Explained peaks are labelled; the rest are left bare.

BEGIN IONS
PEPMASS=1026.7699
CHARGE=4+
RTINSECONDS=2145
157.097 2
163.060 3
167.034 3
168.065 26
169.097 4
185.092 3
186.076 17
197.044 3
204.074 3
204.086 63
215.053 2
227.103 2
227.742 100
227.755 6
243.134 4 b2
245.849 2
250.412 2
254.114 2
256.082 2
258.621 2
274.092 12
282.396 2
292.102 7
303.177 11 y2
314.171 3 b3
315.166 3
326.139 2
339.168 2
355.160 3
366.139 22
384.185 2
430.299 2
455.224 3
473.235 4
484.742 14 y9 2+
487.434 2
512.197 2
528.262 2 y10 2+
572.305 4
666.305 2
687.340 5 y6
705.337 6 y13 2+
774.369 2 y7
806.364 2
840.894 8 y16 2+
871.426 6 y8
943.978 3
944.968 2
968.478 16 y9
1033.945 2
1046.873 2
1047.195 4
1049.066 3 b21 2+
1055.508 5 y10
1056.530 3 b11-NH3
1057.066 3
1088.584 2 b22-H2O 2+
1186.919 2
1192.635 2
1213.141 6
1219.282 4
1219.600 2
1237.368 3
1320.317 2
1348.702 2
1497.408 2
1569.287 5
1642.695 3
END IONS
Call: LEAPPPPNLGSGLGTKPLPPYPTEPSSPEQSPPSPATDQR (highly likely, 90%)
PTMs: none
Molecular formula: C182H283N47O61
Precursor error: +0.4 ppm
Bonds covered: 11 of 39
Neutral mass: 4103.050 Da

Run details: Proteolysis was carried out with trypsin. The data were collected using HCD fragmentation.